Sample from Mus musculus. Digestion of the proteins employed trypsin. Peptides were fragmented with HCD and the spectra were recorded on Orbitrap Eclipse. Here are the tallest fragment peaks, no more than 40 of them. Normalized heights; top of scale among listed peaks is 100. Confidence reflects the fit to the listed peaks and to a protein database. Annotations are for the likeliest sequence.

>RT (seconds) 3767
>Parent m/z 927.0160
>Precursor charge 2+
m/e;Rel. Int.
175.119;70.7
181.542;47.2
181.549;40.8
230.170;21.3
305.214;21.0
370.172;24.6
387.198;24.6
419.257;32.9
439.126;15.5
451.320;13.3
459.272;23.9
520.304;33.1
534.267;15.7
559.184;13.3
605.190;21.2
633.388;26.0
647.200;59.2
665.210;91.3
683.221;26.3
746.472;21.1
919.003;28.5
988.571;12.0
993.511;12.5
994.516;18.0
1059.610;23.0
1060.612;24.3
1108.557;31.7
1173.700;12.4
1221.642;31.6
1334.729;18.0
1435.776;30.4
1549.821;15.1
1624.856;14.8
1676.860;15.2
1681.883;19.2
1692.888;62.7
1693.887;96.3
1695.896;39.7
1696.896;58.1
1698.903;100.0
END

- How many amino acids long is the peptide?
  Peptide length = 14 residues.

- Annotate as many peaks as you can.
  175.119 = y1 +R; 387.198 = y3 +PD; 534.267 = y4 +F; 993.511 = y9; 419.257 = b1 +(tmtpro)-N; 520.304 = b2 +T; 633.388 = b3 +L; 746.472 = b4 +L; 988.571 = b7 +NGA; 1059.610 = b8 +A; 370.172 = y3-NH3; 305.214 = whole tag; 1060.612 = b8 iso1

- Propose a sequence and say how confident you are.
  * (tmtpro)-NTLLNGAAIFFPDR, probability 0.99

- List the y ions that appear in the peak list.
  y1, y3, y4 and y9.

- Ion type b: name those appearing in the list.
  b1, b2, b3, b4, b7 and b8.